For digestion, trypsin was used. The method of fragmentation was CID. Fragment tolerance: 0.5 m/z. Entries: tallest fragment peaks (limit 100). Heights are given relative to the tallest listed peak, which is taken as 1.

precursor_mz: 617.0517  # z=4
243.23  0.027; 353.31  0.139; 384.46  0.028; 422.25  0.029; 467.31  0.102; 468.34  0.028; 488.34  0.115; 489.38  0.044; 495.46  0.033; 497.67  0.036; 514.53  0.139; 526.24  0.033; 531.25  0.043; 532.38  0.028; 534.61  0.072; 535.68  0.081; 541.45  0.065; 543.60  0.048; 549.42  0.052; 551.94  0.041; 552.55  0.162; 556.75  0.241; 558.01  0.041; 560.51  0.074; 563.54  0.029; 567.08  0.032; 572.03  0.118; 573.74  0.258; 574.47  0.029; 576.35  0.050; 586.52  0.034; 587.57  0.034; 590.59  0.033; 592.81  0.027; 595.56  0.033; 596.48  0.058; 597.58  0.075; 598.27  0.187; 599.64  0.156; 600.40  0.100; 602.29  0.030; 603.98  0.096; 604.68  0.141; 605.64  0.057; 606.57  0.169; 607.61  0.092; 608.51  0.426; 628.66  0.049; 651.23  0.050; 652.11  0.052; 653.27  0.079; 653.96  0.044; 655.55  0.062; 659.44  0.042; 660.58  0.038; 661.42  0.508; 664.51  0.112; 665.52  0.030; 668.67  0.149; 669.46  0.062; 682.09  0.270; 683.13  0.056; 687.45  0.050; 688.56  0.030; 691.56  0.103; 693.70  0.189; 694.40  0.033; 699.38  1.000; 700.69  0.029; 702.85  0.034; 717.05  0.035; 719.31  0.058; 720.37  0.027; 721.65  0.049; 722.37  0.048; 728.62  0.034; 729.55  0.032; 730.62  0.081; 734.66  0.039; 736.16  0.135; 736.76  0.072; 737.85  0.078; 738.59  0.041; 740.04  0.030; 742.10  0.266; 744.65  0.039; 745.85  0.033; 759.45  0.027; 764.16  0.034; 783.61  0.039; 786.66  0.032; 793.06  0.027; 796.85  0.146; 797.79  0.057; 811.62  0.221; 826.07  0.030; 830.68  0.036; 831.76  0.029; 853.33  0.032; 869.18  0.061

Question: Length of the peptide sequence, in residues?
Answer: Length: 21 residues.

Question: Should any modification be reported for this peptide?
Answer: Modifications to report: none.

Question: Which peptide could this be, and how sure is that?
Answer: ELQNFDNNKGYDFLVHAIGDR [confident, 99%]

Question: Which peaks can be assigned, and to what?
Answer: b4-H2O+ = 467.31 | b4-H2O+ isotope = 468.34 | y9++ = 514.53 | y5+ = 531.25 | b9++ = 552.55 | y10++ or b10-H2O++ = 572.03 | y15+++ = 573.74 | y17+++ = 661.42 | y12++ = 682.09 | y18+++ = 699.38

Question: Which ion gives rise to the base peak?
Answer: The identity of the m/z 699.38 peak is y18+++: the last 18 residues (NFDNNKGYDFLVHAIGDR), charge 3+.